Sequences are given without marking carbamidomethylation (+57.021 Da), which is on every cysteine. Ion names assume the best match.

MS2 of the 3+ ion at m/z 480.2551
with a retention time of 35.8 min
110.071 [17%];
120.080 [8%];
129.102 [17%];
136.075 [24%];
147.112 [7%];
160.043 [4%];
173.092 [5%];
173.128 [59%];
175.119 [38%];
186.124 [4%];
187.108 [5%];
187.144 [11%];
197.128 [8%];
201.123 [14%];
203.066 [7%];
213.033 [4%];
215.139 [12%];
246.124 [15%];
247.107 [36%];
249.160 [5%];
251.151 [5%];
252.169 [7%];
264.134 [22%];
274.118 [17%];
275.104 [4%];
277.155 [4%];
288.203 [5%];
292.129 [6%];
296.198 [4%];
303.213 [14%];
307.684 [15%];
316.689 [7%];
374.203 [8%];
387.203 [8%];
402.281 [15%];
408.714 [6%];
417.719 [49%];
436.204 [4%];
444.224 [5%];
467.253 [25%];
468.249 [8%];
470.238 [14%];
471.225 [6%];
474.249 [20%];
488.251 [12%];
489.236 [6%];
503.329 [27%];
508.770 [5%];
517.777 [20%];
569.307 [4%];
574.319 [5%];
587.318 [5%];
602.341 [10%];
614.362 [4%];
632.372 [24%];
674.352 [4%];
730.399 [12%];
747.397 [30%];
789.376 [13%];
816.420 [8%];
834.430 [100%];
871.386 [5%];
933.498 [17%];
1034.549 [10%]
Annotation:
y1: 175.12
y2: 303.21
y3: 402.28
y4: 503.33
y4^2: 252.17
y5: 632.37
y5^2: 316.69
y6: 747.40
y6^2: 374.20
y7: 834.43
y7^2: 417.72
y8: 933.50
y8^2: 467.25
y9: 1034.55
y9^2: 517.78
y10^2: 574.32
b2: 292.13
y5-18: 614.36
y5-18^2: 307.68
y7-18: 816.42
y7-18^2: 408.71
y9-18^2: 508.77
b2-18: 274.12
b2-17: 275.10
b3-18: 387.20
b4-18: 488.25
b4-17: 489.24
b5-18: 587.32
b6-18: 674.35
b7-18: 789.38
a2: 264.13
parent-18^3: 474.25
internal TV-28: 173.13
internal VS: 187.11
internal LT-28: 187.14
internal LT-18: 197.13
internal TV: 201.12
internal SD: 203.07
internal LT: 215.14
internal YL-28: 249.16
internal YL: 277.16
immonium Y: 136.08
Ranked matches:
  QYLTVSDETVKR [99%]
Formula: C62H103N17O22; Monoisotopic mass: 1437.7464 Da; Matched intensity: 78%; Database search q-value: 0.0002; Stretches of unproven order: Q1-Y2

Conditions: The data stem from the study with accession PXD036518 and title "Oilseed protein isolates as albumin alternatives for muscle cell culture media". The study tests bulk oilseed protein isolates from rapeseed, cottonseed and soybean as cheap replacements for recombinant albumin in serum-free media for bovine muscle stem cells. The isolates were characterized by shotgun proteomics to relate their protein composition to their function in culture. The sample: organism: Brassica napus; material: rapeseed protein isolate; extract: alkaline extraction, acid precipitation, soluble at pH 7.2, ultrafiltration 3 kDa. Digested with trypsin. The mass spectrometer used was Orbitrap Exploris 480, with HCD as the fragmentation method.